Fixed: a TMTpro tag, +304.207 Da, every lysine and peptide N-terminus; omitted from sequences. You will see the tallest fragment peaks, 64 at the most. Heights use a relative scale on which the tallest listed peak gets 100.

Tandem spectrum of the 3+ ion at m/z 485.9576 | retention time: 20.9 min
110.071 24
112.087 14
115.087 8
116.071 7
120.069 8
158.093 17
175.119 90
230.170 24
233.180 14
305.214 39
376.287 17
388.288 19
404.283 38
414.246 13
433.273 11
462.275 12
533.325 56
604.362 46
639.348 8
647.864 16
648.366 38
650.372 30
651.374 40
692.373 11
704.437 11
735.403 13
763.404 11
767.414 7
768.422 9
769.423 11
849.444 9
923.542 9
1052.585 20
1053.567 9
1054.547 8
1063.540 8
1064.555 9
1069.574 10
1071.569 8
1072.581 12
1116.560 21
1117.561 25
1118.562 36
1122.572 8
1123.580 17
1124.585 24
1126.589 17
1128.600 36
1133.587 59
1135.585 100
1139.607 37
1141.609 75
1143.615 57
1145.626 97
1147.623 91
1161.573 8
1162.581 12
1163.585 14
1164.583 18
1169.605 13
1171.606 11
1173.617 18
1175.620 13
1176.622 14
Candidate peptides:
1) VEAMNKR - 99%
Precursor error: -1.0 ppm; Intensity explained: 25%; Bond coverage: 6 of 6; Organism: Homo sapiens; Neutral mass: 1454.851 Da; Residues whose order the peaks leave open: none
Identified fragments: 112.09 is immonium R-NH3; 158.09 is y1-NH3; 175.12 is y1; 305.21 is whole tag; 376.29 is a1; 404.28 is b1; 462.28 is y5^2; 533.33 is b2; 604.36 is b3; 704.44 is y3-NH3; 735.40 is b4; 849.44 is b5; 923.54 is y5; 1052.59 is y6

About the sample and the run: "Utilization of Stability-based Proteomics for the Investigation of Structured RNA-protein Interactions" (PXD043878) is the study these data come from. The sample analysed here came from Homo sapiens. Experimental condition: strain: LNCaP; material: nuclear lysate. Digest: trypsin. Fragmentation was carried out by HCD, with Orbitrap Exploris 480 as the instrument.